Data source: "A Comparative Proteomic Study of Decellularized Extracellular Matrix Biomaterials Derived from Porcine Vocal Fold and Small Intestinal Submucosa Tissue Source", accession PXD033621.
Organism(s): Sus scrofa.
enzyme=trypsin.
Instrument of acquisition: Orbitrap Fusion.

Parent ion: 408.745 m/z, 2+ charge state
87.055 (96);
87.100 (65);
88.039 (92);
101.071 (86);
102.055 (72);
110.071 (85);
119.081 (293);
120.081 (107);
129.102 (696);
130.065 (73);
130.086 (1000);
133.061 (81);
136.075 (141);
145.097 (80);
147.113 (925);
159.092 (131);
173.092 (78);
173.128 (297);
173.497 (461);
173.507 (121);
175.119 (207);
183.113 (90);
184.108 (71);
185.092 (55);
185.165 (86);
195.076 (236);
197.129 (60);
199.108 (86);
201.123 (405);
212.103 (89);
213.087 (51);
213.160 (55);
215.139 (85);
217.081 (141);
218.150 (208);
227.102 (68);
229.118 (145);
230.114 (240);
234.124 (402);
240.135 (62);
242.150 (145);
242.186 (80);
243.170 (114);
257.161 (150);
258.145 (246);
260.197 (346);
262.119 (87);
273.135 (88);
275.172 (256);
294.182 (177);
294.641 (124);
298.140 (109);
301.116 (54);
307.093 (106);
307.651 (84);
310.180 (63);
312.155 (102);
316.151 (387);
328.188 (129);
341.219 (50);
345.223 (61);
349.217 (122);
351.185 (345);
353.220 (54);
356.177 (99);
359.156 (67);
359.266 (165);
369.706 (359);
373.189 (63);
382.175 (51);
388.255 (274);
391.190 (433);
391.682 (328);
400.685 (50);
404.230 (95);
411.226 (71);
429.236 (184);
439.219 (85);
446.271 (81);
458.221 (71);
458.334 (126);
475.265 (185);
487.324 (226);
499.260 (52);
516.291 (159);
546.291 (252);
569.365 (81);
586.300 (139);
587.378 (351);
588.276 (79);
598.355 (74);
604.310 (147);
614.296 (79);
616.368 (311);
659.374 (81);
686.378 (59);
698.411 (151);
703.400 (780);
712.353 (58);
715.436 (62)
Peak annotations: y1-NH3+ at 130.086; y1+ at 147.113; y1-H2O+ at 129.102; y5+ at 587.378; y2+ at 260.197; b2+ at 230.114; y3+ at 359.266; y6-NH3+ at 698.411; internal EVV at 328.188; y4+ at 458.334; y6-H2O++ at 349.217; y2-NH3+ at 243.170; b2-H2O+ at 212.103; imm. Q at 101.071; y5-H2O+ at 569.365; y2-H2O+ at 242.186; imm. E at 102.055; b4+ at 458.221; b3+ at 359.156; y6+ at 715.436; b2-NH3+ at 213.087
Possible sequences:
1) TQEVVLK	firm, 99%
Modifications: none; Monoisotopic mass: 815.4753 Da; Intensity explained: 29%; Neutral mass: 815.475 Da; Order not fixed by the main ion series: none